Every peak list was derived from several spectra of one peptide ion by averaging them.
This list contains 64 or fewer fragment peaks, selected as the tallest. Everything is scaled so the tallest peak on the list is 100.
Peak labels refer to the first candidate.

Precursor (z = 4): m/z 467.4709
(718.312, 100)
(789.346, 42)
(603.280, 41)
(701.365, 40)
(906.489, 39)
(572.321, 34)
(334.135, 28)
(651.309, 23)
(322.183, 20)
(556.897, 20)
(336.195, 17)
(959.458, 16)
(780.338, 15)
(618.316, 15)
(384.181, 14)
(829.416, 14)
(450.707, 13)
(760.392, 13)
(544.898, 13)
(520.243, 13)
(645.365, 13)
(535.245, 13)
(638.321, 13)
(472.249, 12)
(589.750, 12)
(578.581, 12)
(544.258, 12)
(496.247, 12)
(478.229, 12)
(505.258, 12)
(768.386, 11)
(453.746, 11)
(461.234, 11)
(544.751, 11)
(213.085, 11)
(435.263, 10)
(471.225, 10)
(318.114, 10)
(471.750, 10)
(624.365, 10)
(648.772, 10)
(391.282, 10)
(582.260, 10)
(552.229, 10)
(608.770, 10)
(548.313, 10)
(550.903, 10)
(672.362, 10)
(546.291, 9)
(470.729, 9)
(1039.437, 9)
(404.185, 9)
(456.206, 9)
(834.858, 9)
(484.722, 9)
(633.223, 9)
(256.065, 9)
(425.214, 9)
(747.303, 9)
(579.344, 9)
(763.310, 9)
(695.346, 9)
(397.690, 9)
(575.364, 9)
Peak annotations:
* 322.183 = y2+ +FR
* 435.263 = y3+ +I
* 572.321 = y4+ +H
* 701.365 = y5+ +E
* 829.416 = y6+ +Q
* 544.258 = y8++ +EE
* 608.770 = y9++ +E
* 834.858 = y13++
* 556.897 = y13+++
* 336.195 = b3+ +VVH
* 651.309 = b6+ +EAD
* 780.338 = b7+ +E
* 470.729 = y7-H2O++
* 471.225 = y7-NH3++
* 535.245 = y8-H2O++
* 544.751 = y8++ iso1
Ranking:
- VVHEADEEEQEHIFR [99%]
Molecular formula: C80H119N23O29
Bond coverage: 9 of 14
Order not fixed by the main ion series: E4-D6, F14-R15

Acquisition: Sample origin: Zea mays. Fragmentation: CID.